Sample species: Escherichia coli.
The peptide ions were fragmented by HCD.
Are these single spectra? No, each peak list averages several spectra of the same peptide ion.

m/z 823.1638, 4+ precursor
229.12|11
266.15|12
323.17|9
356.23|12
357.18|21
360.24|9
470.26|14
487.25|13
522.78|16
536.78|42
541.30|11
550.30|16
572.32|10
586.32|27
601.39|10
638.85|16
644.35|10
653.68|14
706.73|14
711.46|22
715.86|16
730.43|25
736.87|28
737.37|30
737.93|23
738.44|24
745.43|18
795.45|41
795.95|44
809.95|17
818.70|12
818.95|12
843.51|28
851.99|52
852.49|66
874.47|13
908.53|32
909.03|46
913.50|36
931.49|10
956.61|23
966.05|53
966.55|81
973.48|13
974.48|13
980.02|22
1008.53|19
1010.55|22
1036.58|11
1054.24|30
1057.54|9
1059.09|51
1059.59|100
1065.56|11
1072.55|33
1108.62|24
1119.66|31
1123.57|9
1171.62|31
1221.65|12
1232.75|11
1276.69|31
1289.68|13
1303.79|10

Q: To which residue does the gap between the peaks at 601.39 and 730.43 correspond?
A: The step is 129.04; glutamate (E) has residue mass 129.04 and matches it.

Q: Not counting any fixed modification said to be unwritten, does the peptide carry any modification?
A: Nope.

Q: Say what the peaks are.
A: 360.24 [y3 +GKR], 601.39 [y5 +QL], 730.43 [y6 +E], 843.51 [y7 +I], 1119.66 [y9 +YL], 1232.75 [y10 +L], 1303.79 [y11 +A], 745.43 [y13^2 +AD], 809.95 [y14^2 +E], 874.47 [y15^2 +E], 931.49 [y16^2 +N], 980.02 [y17^2 +P], 653.68 [y17^3], 1008.53 [y18^2 +G], 1065.56 [y19^2 +N], 266.15 [b3-18]

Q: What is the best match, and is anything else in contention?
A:
* VSPIGTFQNTDNGPNEEADALYLIEQLGKR: 99%

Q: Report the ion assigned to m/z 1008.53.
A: The ion y18^2 gives the peak at m/z 1008.53; it corresponds to the last 18 residues (GPNEEADALYLIEQLGKR), charge 2+.